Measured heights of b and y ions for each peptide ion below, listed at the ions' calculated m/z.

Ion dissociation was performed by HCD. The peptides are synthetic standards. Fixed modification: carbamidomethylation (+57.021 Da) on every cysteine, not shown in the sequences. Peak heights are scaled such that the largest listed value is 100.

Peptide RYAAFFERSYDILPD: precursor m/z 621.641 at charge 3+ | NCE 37
(134.04 1) (y1)
(231.10 64) (y2)
(344.18 1) (y3)
(462.25 1) (b4)
(521.27 2) (b8^2+)
(564.78 1) (b9^2+)
(609.31 2) (b5)
(646.31 1) (b10^2+)
(703.83 100) (b11^2+)
(756.38 2) (b6)
(760.37 18) (b12^2+)
(816.91 5) (b13^2+)
(885.43 2) (b7)

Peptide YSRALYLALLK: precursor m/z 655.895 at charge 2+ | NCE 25
(147.11 61) (y1)
(260.20 65) (y2)
(373.28 17) (y3)
(407.20 4) (b3)
(434.24 7) (b7^2+)
(444.32 8) (y4)
(469.76 39) (b8^2+)
(526.30 30) (b9^2+)
(557.40 7) (y5)
(582.84 10) (b10^2+)
(591.32 4) (b5)
(754.39 7) (b6)
(867.47 13) (b7)
(904.59 4) (y8)
(938.51 66) (b8)
(1051.59 100) (b9)
(1164.68 65) (b10)

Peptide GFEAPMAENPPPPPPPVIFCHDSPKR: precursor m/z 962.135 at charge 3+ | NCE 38
(175.12 28) (y1)
(205.10 48) (b2)
(334.14 25) (b3)
(370.20 3) (y6^2+)
(400.27 10) (y3)
(405.18 8) (b4)
(450.21 4) (y7^2+)
(487.30 80) (y4)
(502.23 7) (b5)
(580.29 6) (y9^2+)
(602.33 8) (y5)
(633.27 4) (b6)
(678.35 29) (y11^2+)
(704.31 3) (b7)
(726.87 100) (y12^2+)
(739.38 12) (y6)
(775.40 64) (y13^2+)
(823.93 57) (y14^2+)
(833.35 4) (b8)
(872.45 23) (y15^2+)
(899.42 16) (y7)
(920.98 8) (y16^2+)
(947.39 8) (b9)
(969.51 3) (y17^2+)
(1046.48 21) (y8)
(1159.57 13) (y9)
(1258.64 5) (y10)
(1355.69 42) (y11)
(1452.74 47) (y12)
(1549.79 38) (y13)
(1646.85 28) (y14)
(1743.90 17) (y15)
(1840.95 6) (y16)

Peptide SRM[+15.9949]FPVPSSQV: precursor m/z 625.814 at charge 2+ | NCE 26
(118.09 1) (y1)
(244.14 1) (b2)
(246.14 5) (y2)
(318.15 2) (b5^2+)
(333.18 4) (y3)
(367.69 2) (b6^2+)
(391.18 1) (b3)
(416.21 5) (b7^2+)
(420.21 1) (y4)
(459.73 3) (b8^2+)
(503.24 3) (b9^2+)
(517.26 50) (y5)
(538.24 7) (b4)
(567.27 5) (b10^2+)
(616.33 1) (y6)
(635.30 1) (b5)
(713.38 3) (y7)
(734.37 100) (b6)
(831.42 1) (b7)
(918.45 10) (b8)
(1005.48 11) (b9)
(1133.54 4) (b10)

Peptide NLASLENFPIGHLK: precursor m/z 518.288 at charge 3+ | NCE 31
(147.11 9) (y1)
(228.13 28) (b2)
(260.20 7) (y2)
(299.17 11) (b3)
(332.71 30) (y6^2+)
(386.20 3) (b4)
(397.26 5) (y3)
(406.24 4) (y7^2+)
(454.28 23) (y4)
(463.27 1) (y8^2+)
(499.29 2) (b5)
(527.79 9) (y9^2+)
(567.36 11) (y5)
(584.33 9) (y10^2+)
(627.85 12) (y11^2+)
(628.33 11) (b6)
(663.36 22) (y12^2+)
(664.41 100) (y6)
(719.91 3) (y13^2+)
(742.37 5) (b7)
(811.48 15) (y7)
(889.44 1) (b8)
(925.53 20) (y8)
(1054.57 12) (y9)

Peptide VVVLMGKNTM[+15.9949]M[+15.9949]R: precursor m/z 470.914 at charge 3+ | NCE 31
(175.12 13) (y1)
(199.14 100) (b2)
(298.21 18) (b3)
(406.69 8) (y6^2+)
(435.20 48) (y7^2+)
(500.72 70) (y8^2+)
(557.26 56) (y9^2+)
(570.24 7) (y4)
(606.80 82) (y10^2+)
(656.33 10) (y11^2+)
(684.28 23) (y5)
(812.38 5) (y6)
(869.40 29) (y7)
(1000.44 17) (y8)

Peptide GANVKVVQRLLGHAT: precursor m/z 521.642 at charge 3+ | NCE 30
(120.07 26) (y1)
(129.07 20) (b2)
(191.10 39) (y2)
(243.11 55) (b3)
(328.16 6) (y3)
(342.18 20) (b4)
(384.23 2) (y7^2+)
(385.18 10) (y4)
(448.26 2) (y8^2+)
(470.27 3) (b5)
(476.79 9) (b9^2+)
(497.79 15) (y9^2+)
(533.33 4) (b10^2+)
(547.33 35) (y10^2+)
(569.34 7) (b6)
(589.87 9) (b11^2+)
(611.37 83) (y11^2+)
(618.38 70) (b12^2+)
(660.91 22) (y12^2+)
(668.41 3) (b7)
(686.91 100) (b13^2+)
(717.93 16) (y13^2+)
(722.43 5) (b14^2+)
(767.45 1) (y7)
(895.51 2) (y8)
(994.58 4) (y9)
(1093.65 3) (y10)
(1235.76 2) (b12)

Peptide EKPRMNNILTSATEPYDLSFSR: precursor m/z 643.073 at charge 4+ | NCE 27
(175.12 1) (y1)
(258.14 2) (b2)
(262.15 3) (y2)
(305.17 1) (y5^2+)
(409.22 11) (y3)
(435.72 1) (b7^2+)
(444.22 1) (y7^2+)
(486.26 2) (b13^3+)
(492.26 6) (b8^2+)
(492.74 100) (y8^2+)
(496.25 36) (y4)
(548.80 8) (b9^2+)
(557.26 1) (y9^2+)
(561.62 2) (b15^3+)
(599.32 9) (b10^2+)
(609.34 21) (y5)
(642.34 1) (b5)
(642.84 22) (b11^2+)
(654.32 2) (b17^3+)
(678.36 15) (b12^2+)
(724.36 41) (y6)
(728.88 15) (b13^2+)
(771.38 2) (y20^3+)
(793.40 36) (b14^2+)
(841.93 1) (b15^2+)
(870.43 2) (b7)
(887.43 17) (y7)
(923.46 1) (b16^2+)
(980.98 7) (b17^2+)
(983.51 3) (b8)
(984.48 47) (y8)
(1096.59 3) (b9)
(1113.52 3) (y9)
(1197.64 1) (b10)
(1355.71 1) (b12)